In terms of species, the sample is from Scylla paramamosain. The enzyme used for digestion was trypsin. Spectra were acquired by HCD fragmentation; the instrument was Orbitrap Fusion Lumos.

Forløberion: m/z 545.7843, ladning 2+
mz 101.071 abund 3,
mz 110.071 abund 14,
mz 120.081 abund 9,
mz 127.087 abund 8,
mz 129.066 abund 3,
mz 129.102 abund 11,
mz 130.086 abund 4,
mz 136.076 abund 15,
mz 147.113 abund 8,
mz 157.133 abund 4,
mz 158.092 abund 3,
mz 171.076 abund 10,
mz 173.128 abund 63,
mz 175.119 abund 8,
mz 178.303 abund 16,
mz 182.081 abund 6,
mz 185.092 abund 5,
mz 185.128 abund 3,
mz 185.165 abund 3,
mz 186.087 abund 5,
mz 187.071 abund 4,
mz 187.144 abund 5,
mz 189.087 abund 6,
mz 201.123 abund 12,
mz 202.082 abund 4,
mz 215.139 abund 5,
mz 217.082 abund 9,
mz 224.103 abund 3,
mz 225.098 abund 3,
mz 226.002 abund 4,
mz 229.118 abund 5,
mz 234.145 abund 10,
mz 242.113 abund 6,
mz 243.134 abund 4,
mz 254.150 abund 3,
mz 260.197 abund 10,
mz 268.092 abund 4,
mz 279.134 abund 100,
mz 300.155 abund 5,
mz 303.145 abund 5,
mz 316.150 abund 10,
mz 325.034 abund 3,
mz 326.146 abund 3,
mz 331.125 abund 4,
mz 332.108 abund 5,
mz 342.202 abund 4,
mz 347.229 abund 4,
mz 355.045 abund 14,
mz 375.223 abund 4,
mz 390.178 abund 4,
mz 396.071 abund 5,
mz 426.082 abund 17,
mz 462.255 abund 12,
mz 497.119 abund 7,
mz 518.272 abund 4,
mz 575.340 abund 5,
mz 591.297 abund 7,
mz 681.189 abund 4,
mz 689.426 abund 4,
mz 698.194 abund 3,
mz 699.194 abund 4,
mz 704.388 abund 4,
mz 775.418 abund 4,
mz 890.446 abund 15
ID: SIDAIESDLK
Confidence in the match: 99%
Modifications: none
Formula: C46H79N11O19
Calculated monoisotopic mass: 1089.5554 Da
Precursor mass error: -1.2 ppm
Observed mass: 1089.554 Da
Residues the ladder does not order: S1-I2
Peak annotations: y1-H2O (129.102) | y1-NH3 (130.086) | y1 (147.113) | a2 (173.128) | b2 (201.123) | y2 (260.197) | internal IDA (300.155) | b3 (316.150) | internal ESD (332.108) | y3 (375.223) | y4 (462.255) | y5 (591.297) | y6 (704.388) | y7 (775.418) | y8 (890.446)